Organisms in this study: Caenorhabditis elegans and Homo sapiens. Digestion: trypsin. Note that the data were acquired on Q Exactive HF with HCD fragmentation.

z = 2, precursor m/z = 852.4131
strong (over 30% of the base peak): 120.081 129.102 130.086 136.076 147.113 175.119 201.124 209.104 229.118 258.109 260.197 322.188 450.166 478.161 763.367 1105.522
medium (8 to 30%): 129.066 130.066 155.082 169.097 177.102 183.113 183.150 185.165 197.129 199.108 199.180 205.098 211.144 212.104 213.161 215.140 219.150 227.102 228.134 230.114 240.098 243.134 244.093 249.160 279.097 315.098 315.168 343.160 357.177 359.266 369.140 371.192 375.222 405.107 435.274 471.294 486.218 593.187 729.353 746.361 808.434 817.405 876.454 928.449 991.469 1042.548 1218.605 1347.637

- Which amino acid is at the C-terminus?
  Residue: lysine (K).

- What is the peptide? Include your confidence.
  VEQELNDIC[Carbamidomethyl]Q[Deamidated]DVLK (0.95)

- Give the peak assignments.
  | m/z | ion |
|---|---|
| 147.11 | y1 |
| 260.20 | y2 |
| 359.27 | y3 |
| 763.37 | y6 |
| 876.45 | y7 |
| 991.47 | y8 |
| 1105.52 | y9 |
| 1218.61 | y10 |
| 1347.64 | y11 |
| 229.12 | b2 |
| 357.18 | b3 |
| 486.22 | b4 |
| 129.10 | y1-H2O |
| 130.09 | y1-NH3 |
| 729.35 | y12-H2O²⁺ |
| 201.12 | a2 |
| 343.16 | internal-LND |
| 371.19 | internal-QEL |
| 405.11 | internal-C[Carbamidomethyl]Q[Deamidated]D |

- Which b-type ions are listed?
  b2, b3 and b4.

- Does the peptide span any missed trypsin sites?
  None were missed.

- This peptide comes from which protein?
  14-3-3-like protein 1 (par-5, P41932, Caenorhabditis elegans), residues 88 to 101.